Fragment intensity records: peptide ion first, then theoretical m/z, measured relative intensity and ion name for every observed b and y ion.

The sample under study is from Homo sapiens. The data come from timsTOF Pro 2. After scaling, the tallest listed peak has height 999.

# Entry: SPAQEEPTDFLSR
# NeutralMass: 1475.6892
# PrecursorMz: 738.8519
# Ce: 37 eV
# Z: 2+
| ProductMz | relative abundance | Ion |
| ----- | ----- | ----- |
| 375.235 | 343 | y3 |
| 384.188 | 468 | b4 |
| 513.230 | 902 | b5 |
| 522.303 | 319 | y4 |
| 642.273 | 999 | b6 |
| 738.378 | 613 | y6 |
| 739.326 | 169 | b7 |
| 835.431 | 415 | y7 |
| 840.373 | 400 | b8 |
| 964.473 | 507 | y8 |
| 1093.516 | 439 | y9 |
| 1221.575 | 261 | y10 |
| 1292.612 | 48 | y11 |
$$$$

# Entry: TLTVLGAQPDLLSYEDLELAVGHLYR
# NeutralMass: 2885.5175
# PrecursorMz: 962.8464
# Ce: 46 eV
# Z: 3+
| ProductMz | relative abundance | Ion |
| ----- | ----- | ----- |
| 316.187 | 569 | b3 |
| 451.266 | 394 | y3 |
| 464.772 | 999 | y8^2 |
| 528.339 | 866 | b5 |
| 588.325 | 569 | y4 |
| 645.347 | 551 | y5 |
| 744.415 | 54 | y6 |
| 815.452 | 884 | y7 |
| 928.536 | 527 | y8 |
| 1052.042 | 799 | y18^2 |
| 1057.579 | 448 | y9 |
| 1116.071 | 557 | y19^2 |
| 1180.100 | 587 | y21^2 |
| 1236.642 | 424 | y22^2 |
$$$$

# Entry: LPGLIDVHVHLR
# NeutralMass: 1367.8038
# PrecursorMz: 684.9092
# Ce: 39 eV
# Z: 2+
| ProductMz | relative abundance | Ion |
| ----- | ----- | ----- |
| 268.166 | 464 | b3 |
| 288.203 | 287 | y2 |
| 381.250 | 556 | b4 |
| 425.262 | 574 | y3 |
| 494.334 | 478 | b5 |
| 524.330 | 429 | y4 |
| 609.361 | 198 | b6 |
| 661.389 | 886 | y5 |
| 708.429 | 510 | b7 |
| 760.458 | 510 | y6 |
| 875.485 | 999 | y7 |
| 988.569 | 464 | y8 |
| 1101.653 | 287 | y9 |
| 1158.674 | 337 | y10 |
| 1255.727 | 184 | y11 |
$$$$